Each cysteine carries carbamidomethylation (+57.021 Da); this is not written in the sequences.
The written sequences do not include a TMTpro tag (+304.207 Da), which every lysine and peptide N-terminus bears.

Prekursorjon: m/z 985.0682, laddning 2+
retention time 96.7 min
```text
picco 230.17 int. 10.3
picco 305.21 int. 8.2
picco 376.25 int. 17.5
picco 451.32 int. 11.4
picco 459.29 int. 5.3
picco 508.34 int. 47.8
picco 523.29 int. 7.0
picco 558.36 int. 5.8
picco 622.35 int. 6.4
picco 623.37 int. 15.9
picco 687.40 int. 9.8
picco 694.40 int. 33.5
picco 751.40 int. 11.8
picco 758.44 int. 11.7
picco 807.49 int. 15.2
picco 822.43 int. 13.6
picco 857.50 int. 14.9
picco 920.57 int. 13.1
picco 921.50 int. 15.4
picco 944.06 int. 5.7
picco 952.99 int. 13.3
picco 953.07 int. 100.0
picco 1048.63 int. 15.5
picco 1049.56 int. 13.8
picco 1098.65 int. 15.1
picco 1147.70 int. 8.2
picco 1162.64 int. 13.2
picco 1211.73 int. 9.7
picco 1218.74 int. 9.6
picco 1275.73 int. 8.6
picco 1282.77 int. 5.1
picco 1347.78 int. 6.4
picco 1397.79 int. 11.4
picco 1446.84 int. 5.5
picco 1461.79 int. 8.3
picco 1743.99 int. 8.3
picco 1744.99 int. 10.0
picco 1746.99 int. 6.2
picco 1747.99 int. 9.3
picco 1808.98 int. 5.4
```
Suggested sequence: AM(+15.99)VEAVQLIADGK - 0.99
Modified residues: oxidation on M2; Chemical formula: C74[13C]14H151N17[15N]4O26S; Precursor error: +0.4 ppm; Backbone bonds with an ion: 12 of 12; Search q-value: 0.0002; Stretches of unproven order: none
Fragment matches: 451.32 is y1 | 508.34 is y2 | 623.37 is y3 | 694.40 is y4 | 807.49 is y5 | 920.57 is y6 | 1048.63 is y7 | 1147.70 is y8 | 1218.74 is y9 | 1347.78 is y10 | 1446.84 is y11 | 376.25 is b1 | 523.29 is b2 | 622.35 is b3 | 751.40 is b4 | 822.43 is b5 | 921.50 is b6 | 1049.56 is b7 | 1162.64 is b8 | 1275.73 is b9 | 1461.79 is b11 | 459.29 is b2-CH4SO | 558.36 is b3-CH4SO | 687.40 is b4-CH4SO | 758.44 is b5-CH4SO | 857.50 is b6-CH4SO | 1098.65 is b8-CH4SO | 1211.73 is b9-CH4SO | 1282.77 is b10-CH4SO | 1397.79 is b11-CH4SO | 953.07 is prec-CH4SO++ | 305.21 is intact tag

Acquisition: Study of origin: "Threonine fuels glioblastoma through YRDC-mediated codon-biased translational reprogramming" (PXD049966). The biological source of the sample is Homo sapiens. Recorded for this sample: strain: GSC456; material: glioblastoma stem cells; health: glioblastoma; fraction: 04. Proteolysis: trypsin. Run on Orbitrap Fusion Lumos, fragmented with HCD.